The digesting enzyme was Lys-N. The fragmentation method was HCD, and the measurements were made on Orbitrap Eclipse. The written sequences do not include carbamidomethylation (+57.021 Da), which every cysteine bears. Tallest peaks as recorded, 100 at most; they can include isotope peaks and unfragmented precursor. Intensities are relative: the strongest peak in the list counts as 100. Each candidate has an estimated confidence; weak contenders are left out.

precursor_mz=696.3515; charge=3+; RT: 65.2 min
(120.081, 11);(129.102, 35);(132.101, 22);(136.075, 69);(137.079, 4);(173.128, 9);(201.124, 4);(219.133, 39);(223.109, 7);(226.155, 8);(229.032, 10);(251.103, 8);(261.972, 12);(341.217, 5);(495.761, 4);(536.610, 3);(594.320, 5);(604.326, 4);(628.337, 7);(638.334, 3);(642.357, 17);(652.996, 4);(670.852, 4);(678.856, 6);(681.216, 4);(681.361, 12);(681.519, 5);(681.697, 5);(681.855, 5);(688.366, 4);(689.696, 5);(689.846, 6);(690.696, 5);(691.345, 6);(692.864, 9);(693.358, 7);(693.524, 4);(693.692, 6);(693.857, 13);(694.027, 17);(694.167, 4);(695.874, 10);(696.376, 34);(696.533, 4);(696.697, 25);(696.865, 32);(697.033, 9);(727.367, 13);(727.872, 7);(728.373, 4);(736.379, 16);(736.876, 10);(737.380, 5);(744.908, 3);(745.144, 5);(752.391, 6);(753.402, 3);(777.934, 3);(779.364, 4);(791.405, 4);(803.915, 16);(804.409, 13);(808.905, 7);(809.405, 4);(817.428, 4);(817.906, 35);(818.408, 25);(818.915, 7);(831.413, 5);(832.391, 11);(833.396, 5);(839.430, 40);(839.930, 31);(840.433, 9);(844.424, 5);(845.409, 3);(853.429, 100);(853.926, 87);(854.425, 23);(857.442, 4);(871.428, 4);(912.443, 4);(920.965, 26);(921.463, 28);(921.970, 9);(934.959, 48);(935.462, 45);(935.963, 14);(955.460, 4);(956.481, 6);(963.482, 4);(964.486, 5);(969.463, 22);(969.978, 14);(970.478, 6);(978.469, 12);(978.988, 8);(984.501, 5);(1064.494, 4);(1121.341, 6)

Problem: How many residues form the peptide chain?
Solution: Residues: 17.

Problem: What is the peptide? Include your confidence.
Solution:
* KERIDTRNELESYAYSL	very strong

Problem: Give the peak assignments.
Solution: 132.10 [y1], 136.08 [Imm-Y], 137.08 [Imm-Y 13C], 201.12 [y2-18], 219.13 [y2], 223.11 [int SY-28], 251.10 [int SY], 628.34 [b10^2], 642.36 [b5], 692.86 [b11^2], 727.37 [b12-18^2], 727.87 [b12-18^2 13C], 728.37 [b12-18^2 13C2], 736.38 [b12^2], 736.88 [b12^2 13C], 737.38 [b12^2 13C2], 808.91 [b13-18^2], 809.41 [b13-18^2 13C], 817.91 [b13^2], 818.41 [b13^2 13C], 818.92 [b13^2 13C2], 844.42 [b14-18^2], 853.43 [b14^2], 853.93 [b14^2 13C], 854.43 [b14^2 13C2], 934.96 [b15^2], 935.46 [b15^2 13C], 935.96 [b15^2 13C2], 969.46 [b16-18^2], 969.98 [b16-17^2], 970.48 [b16-17^2 13C], 978.47 [b16^2]

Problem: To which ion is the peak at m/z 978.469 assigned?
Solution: m/z 978.469 is due to b16^2, that is, the first 16 residues (KERIDTRNELESYAYS), charge 2+.

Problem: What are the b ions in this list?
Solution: b5, b10, b11, b12, b13, b14, b15 and b16.

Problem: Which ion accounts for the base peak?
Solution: m/z 853.429: b14^2, the first 14 residues (KERIDTRNELESYA), charge 2+.